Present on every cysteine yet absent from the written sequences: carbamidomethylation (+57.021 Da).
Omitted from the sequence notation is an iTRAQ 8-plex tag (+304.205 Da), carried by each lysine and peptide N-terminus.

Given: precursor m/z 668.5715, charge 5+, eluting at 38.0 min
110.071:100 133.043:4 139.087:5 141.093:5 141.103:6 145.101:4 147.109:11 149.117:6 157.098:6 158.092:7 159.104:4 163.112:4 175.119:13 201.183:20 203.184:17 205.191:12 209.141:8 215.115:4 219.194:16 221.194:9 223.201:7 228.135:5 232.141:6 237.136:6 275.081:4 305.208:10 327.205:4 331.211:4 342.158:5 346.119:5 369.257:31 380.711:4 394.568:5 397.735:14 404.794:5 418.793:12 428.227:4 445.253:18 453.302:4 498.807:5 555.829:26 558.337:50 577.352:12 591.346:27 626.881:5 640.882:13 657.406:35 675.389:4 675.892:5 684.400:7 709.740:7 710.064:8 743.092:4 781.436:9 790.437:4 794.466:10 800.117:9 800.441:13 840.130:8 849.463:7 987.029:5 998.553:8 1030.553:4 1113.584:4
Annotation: 175.119 is y1, 232.141 is y2, 331.211 is y3, 445.253 is y4, 558.337 is y5, 657.406 is y6, 794.466 is y7, 397.735 is y7^2, 998.553 is y9, 1113.584 is y10, 369.257 is b1^2, 418.793 is b2^2, 498.807 is b3^2, 555.829 is b4^2, 591.346 is b5^2, 640.882 is b6^2, 684.400 is b7^2, 790.437 is b9^2, 709.740 is b11^3, 800.117 is b14^3, 158.092 is y1-NH3, 215.115 is y2-NH3, 428.227 is y4-NH3, 675.389 is b7-H2O^2, 675.892 is b7-NH3^2, 781.436 is b9-H2O^2, 157.098 is internal VG, 209.141 is internal HV-CO, 228.135 is internal IN, 237.136 is internal HV, 275.081 is internal CN, 327.205 is internal VIN, 342.158 is internal GFH, 346.119 is internal CNA, 110.071 is imm. H, 133.043 is imm. C(cam)
Rank 1: KVCNAVSPDKDVDGFHVINVGR
Probability: 99%
Theoretical neutral mass: 3337.8333 Da
Precursor error: -3.6 ppm
Intensity explained: 69%
Cleavages seen: 19 of 21
Protein's organism: Capra hircus
Measured neutral mass: 3337.821 Da

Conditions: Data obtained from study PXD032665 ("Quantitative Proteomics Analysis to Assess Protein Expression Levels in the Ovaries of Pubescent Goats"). Sample organism: Capra hircus. The protease here was trypsin. Mass spectrometer: Q Exactive HF.